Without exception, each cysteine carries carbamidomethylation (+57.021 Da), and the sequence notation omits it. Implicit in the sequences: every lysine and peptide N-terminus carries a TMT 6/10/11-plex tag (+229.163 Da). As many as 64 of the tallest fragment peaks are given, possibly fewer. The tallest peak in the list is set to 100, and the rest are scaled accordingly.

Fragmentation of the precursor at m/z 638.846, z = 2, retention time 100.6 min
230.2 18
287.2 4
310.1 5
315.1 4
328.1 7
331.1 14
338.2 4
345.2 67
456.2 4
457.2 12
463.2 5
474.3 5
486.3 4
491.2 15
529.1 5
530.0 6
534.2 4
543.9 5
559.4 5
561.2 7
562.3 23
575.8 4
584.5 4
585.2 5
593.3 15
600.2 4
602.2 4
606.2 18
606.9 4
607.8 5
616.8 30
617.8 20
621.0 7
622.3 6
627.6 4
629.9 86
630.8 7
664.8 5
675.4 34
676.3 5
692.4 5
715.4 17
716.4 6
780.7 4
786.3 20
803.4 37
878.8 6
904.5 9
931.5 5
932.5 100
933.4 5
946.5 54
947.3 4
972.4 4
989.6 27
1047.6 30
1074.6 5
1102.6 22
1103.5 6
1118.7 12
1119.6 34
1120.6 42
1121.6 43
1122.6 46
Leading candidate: TCALQEGLR, probability 99%
Theoretical neutral mass: 1275.6808 Da
Matched intensity: 58%
Cleavages seen: 8 of 8
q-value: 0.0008
Observed mass: 1275.677 Da
Residues whose order the peaks leave open: none
Fragment annotation:
m/z 932.5: b6
m/z 629.9: precursor-H2O 2+
m/z 345.2: y3
m/z 946.5: y8
m/z 803.4: b5
m/z 675.4: b4
m/z 989.6: b7
m/z 562.3: b3
m/z 1102.6: b8
m/z 786.3: y7 or b5-NH3
m/z 715.4: y6
m/z 491.2: b2
m/z 331.1: b1
m/z 457.2: y4-NH3
m/z 904.5: a6
m/z 328.1: y3-NH3
m/z 716.4: y6 iso1
m/z 1103.5: b8 iso1
m/z 1074.6: a8
m/z 933.4: b6 iso1
m/z 676.3: b4 iso1
m/z 463.2: a2
m/z 534.2: a3
m/z 602.2: y5
m/z 972.4: b7-NH3
m/z 947.3: y8 iso1
m/z 456.2: y4-H2O

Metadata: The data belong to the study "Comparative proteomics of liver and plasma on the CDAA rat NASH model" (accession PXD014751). Sampled organism(s): Rattus norvegicus. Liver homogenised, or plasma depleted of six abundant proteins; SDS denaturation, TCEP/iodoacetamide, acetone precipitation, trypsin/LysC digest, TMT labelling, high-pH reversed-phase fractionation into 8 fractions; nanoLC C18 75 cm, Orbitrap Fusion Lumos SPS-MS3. Experimental condition: strain: Han Wistar (RjHan:WI); time: 12 weeks on diet; diet: CDAA and CSAA animals mixed in one TMT plex. Proteins were subjected to digestion with trypsin. Measured on Orbitrap Fusion Lumos (CID). Fragment m/z values are accurate only to about 0.5.